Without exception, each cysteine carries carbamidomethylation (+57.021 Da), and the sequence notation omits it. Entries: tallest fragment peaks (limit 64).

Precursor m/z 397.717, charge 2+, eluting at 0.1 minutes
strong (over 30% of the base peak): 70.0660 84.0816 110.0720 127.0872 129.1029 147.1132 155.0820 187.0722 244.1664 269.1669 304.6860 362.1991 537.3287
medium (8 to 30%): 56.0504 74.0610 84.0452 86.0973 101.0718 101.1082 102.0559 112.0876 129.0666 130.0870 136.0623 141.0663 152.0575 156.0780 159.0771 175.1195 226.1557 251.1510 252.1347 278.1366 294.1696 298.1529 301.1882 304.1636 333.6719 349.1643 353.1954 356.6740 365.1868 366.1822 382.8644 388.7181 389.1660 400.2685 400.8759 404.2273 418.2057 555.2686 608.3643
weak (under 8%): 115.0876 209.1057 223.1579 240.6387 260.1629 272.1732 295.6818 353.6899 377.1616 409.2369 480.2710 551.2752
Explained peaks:
  147.1132 y1
  244.1664 y2
  400.2685 y3
  537.3287 y4
  269.1669 y4 2+
  608.3643 y5
  304.6860 y5 2+
  362.1991 y6 2+
  187.0722 b2
  551.2752 b5
  129.1029 y1-H2O
  130.0870 y1-NH3
  226.1557 y2-H2O
  353.1954 y6-H2O 2+
  353.6899 y6-NH3 2+
  377.1616 b4-H2O
  159.0771 a2
  209.1057 int(AH)
  294.1696 int(HR)
  70.0660 P immonium
  84.0816 K-NH3 immonium
  101.1082 K immonium
  110.0720 H immonium
  112.0876 R-NH3 immonium
Possible peptides:
#1 ADAHRPK (confidence 99%)
Calculated monoisotopic mass: 793.4195 Da | Share of listed intensity explained: 57% | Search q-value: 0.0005 | Source protein: Serine/arginine-rich splicing factor 5 (SRSF5, Q13243) | Protein positions: 137-143 | Neutral mass: 793.419 Da | Peptide ends: one end was not made by the enzyme | Residues the ladder does not order: none

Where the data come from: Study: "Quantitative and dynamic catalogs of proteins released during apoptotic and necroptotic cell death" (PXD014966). Material from Homo sapiens was analysed. The sample: treatment: vehicle (DMSO); time: 7 h; method: label-free. enzyme=trypsin. Fragmentation method: HCD.